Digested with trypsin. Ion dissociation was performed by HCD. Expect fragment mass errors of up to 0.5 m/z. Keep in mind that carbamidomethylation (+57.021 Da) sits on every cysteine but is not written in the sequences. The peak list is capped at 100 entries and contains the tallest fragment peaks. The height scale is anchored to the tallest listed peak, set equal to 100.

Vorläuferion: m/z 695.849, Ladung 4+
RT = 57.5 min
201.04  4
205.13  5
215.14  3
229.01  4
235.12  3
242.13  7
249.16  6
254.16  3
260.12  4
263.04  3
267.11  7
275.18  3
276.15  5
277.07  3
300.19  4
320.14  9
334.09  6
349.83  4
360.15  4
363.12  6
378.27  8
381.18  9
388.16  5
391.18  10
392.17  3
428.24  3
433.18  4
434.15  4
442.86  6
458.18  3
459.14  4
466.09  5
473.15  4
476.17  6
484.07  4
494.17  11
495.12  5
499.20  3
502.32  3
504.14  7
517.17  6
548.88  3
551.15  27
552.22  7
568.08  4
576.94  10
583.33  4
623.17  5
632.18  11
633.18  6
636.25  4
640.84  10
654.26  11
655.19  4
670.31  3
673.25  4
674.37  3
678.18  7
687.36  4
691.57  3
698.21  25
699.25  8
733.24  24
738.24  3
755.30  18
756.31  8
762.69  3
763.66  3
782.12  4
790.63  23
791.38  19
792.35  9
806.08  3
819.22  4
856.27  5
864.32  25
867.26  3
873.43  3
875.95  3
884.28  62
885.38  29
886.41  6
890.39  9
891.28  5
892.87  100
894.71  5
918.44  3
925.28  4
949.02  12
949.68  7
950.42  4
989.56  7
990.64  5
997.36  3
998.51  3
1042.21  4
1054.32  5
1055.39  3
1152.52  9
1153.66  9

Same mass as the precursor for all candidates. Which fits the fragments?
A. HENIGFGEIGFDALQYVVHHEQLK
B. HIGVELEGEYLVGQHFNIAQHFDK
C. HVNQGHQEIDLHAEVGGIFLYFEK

Answer: A

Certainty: 99%
Assignments: 242.13 = y2-H2O, 260.12 = y2, 267.11 = b2, 381.18 = b3, 388.16 = y3, 476.17 = b4-H2O, 494.17 = b4, 517.17 = y4, 551.15 = b5, 552.22 = b5 M+1, 576.94 = y9++, 636.25 = y5-H2O, 640.84 = y10++, 654.26 = y5, 655.19 = y5 M+1, 698.21 = b6, 699.25 = b6 M+1, 733.24 = y12++, 755.30 = b7, 756.31 = b7 M+1, 790.63 = y13++, 864.32 = y14++, 867.26 = b8-NH3, 884.28 = b8, 885.38 = b8 M+1, 890.39 = y7, 891.28 = y7 M+1, 892.87 = y15++, 949.02 = y16++, 989.56 = y8, 990.64 = y8 M+1, 997.36 = b9, 1054.32 = b10, 1055.39 = b10 M+1, 1152.52 = y9